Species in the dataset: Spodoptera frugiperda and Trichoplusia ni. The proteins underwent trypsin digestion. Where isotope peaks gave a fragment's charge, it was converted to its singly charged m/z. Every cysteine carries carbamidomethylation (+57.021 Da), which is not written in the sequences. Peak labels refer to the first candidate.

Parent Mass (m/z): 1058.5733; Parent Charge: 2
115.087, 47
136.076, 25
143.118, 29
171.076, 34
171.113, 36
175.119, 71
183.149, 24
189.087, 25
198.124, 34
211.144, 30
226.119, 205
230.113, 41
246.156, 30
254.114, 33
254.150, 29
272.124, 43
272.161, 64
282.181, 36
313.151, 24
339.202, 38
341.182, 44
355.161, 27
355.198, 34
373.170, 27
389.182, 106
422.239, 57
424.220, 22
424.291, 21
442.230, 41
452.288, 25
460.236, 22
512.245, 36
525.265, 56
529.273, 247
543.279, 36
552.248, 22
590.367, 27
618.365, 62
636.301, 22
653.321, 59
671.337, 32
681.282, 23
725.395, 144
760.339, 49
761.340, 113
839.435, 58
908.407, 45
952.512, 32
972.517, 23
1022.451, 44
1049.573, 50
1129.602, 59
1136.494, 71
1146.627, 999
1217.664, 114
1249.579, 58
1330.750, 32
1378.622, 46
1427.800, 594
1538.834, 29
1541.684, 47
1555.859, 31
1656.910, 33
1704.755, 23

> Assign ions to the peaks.
175.119: y1, 529.273: y4, 725.395: y6, 839.435: y7, 1049.573: y9, 1146.627: y10, 1217.664: y11, 1330.750: y12, 1427.800: y13, 1555.859: y14, 1656.910: y15, 171.113: b2, 272.161: b3, 460.236: b5, 512.245: y4-NH3, 1129.602: y10-NH3, 1538.834: y14-NH3, 254.150: b3-H2O, 341.182: b4-H2O, 442.230: b5-H2O, 543.279: b6-H2O, 671.337: b7-H2O, 143.118: a2, 171.076: int. TS-H2O, 183.149: int. PL-CO, 189.087: int. TS, 198.124: int. QP-CO, 211.144: int. PL, 226.119: int. QP, 230.113: int. TQ, 282.181: int. PLA, 339.202: int. QPL, 355.161: int. PQE, 422.239: int. PPLN, 618.365: int. PPLNPV

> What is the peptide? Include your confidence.
1. GITSTTQPLAPPLNPVPQER | 99%